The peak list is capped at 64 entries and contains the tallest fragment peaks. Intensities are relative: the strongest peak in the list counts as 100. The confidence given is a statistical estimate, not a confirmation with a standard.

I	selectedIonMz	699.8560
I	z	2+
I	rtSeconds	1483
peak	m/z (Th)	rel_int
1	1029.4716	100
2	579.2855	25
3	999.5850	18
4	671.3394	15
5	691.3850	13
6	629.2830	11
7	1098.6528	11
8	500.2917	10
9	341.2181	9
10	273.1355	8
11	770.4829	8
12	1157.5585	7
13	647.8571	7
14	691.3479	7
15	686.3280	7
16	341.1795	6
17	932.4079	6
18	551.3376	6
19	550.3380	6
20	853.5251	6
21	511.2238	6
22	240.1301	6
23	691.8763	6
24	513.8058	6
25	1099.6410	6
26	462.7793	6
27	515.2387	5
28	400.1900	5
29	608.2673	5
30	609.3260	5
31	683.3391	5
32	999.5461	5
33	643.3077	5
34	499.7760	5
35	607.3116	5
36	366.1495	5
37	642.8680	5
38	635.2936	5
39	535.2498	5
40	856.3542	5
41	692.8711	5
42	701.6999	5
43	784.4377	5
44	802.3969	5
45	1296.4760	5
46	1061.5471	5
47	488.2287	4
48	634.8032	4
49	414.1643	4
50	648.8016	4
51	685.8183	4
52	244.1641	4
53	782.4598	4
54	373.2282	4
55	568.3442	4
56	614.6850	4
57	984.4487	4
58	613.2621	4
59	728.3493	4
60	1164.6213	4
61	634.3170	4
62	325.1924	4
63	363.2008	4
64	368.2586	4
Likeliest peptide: LQKPTC(+57.02)GYLYR
Assignment confidence: 0.99
PTMs: carbamidomethylation on C6; Formula: C63H99N17O17S; Matched intensity: 39%; Bonds covered: 7 of 10; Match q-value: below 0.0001; Precursor neutral mass: 1397.697 Da; Stretches of unproven order: G7-L9, Y10-R11
Peak assignments: y8++ = 515.2387, b5-H2O = 550.3380, b5 = 568.3442, y9++ = 579.2855, y10-H2O++ = 634.3170, y10-NH3++ = 634.8032, y10++ = 643.3077, y5 = 671.3394, p-NH3++ = 691.3479, y7 = 932.4079, y8 = 1029.4716, b9 = 1061.5471, y9 = 1157.5585

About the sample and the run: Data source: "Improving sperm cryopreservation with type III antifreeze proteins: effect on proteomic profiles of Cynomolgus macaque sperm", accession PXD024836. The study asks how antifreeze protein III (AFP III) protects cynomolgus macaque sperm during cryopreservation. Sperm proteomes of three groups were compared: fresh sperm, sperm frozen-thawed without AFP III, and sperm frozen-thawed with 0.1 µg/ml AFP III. Conditions of this sample: organism: Macaca fascicularis; material: sperm. Protein cleavage by trypsin. Instrument used: timsTOF Pro.